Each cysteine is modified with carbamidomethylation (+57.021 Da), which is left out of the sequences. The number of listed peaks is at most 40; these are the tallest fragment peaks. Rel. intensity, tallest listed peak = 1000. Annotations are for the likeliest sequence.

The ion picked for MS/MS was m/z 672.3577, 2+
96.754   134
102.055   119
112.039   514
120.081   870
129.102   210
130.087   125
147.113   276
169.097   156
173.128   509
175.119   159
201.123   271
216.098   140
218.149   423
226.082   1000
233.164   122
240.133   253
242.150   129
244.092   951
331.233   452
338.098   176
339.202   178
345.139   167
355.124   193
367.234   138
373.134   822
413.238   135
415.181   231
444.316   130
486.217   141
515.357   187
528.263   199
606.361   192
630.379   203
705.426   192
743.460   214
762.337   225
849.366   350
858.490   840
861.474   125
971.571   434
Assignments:
  147.113 y1
  218.149 y2
  331.233 y3
  444.316 y4
  515.357 y5
  630.379 y6
  743.460 y7
  858.490 y8
  971.571 y9
  244.092 b2
  373.134 b3
  486.217 b4
  129.102 y1-H2O
  130.087 y1-NH3
  201.123 y2-NH3
  226.082 b2-H2O
  355.124 b3-H2O
  102.055 a1
  216.098 a2
  345.139 a3
  413.238 int IDAI
  415.181 int DIDA
Assignment: [Acetyl]-SNELDIDAIIAK (confidence 99%)
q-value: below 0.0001
Order taken from the database: S1-N2

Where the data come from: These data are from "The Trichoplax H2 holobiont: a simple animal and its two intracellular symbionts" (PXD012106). Organism(s): Trichoplax sp. H2. Experimental condition: material: whole animals. Digest: trypsin. Run on Q Exactive, fragmented with HCD.